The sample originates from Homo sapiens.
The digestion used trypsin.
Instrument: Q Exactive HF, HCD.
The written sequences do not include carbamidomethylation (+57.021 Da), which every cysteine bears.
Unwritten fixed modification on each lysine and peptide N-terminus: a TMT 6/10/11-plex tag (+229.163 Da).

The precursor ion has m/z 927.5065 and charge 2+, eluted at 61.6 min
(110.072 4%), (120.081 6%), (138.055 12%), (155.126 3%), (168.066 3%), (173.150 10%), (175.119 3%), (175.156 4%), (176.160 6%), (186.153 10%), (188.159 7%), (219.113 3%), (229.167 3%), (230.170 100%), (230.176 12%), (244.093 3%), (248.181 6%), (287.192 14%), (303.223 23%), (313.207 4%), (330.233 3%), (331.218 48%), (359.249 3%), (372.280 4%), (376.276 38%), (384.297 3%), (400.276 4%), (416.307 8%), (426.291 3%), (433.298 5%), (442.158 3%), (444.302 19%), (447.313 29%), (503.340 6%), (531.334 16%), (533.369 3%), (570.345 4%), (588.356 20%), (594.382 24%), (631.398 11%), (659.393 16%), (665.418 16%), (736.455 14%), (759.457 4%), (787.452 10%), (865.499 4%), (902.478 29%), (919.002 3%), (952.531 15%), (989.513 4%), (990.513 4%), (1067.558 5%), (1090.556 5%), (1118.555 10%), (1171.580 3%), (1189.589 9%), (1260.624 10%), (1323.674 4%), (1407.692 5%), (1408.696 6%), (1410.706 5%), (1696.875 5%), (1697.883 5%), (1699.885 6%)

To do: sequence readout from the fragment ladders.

Since the precursor at m/z 927.5065 has charge 2+, its neutral mass is 1852.998 Da.

y series, C-terminal end first, starting from the mass of water plus a proton (19.018):
y1 376.276: +357.258 = K(+229.16)
y2 447.313: +71.037 = A
y3 594.382: +147.069 = F
y4 665.418: +71.036 = A
y5 736.455: +71.037 = A
y6 865.499: +129.044 = E
y7 952.531: +87.032 = S
y8 1067.558: +115.027 = D
y(n) 1323.674: +256.116 = possibly Q + Q
y(n) 1410.706: +87.032 = S
The gap from the last y ion to the whole peptide (MH+) is 443.30, which corresponds to a gap that fits L/I + T, after taking off the terminal +229.16 (order open)

The b series goes from the N-terminus, and its starting value is a proton (1.007):
b1 331.218: +330.211 = T with the terminal +229.16
b2 444.302: +113.084 = L/I
b3 531.334: +87.032 = S
b4 588.356: +57.022 = G
b5 659.393: +71.037 = A
b6 787.452: +128.059 = Q
b7 902.478: +115.026 = D
b8 989.513: +87.035 = S
b9 1118.555: +129.042 = E
b10 1189.589: +71.034 = A
b11 1260.624: +71.035 = A
b12 1407.692: +147.068 = F
Whole peptide (MH+, less water) minus the last b ion: 428.30 = a gap that fits A + K(+229.16) (order open)

The matched peptide reads TLSGAQDSEAAFAK and has a calculated mass of 1852.994 Da. These steps cannot tell L from I.

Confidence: 99%
Ion assignments:
mz,ion
120.081,imm F
219.113,int. AF
230.170,whole tag
244.093,int. QD
303.223,a1
331.218,b1
359.249,y1-NH3
376.276,y1
416.307,a2
426.291,b2-H2O
444.302,b2
447.313,y2
503.340,a3
531.334,b3
570.345,b4-H2O
588.356,b4
594.382,y3
631.398,a5
659.393,b5
665.418,y4
736.455,y5
759.457,a6
787.452,b6
865.499,y6
902.478,b7
952.531,y7
989.513,b8
990.513,b8 isotope
1067.558,y8
1090.556,a9
1118.555,b9
1171.580,b10-H2O
1189.589,b10
1260.624,b11
1323.674,y11
1407.692,b12
1408.696,b12 isotope
1410.706,y12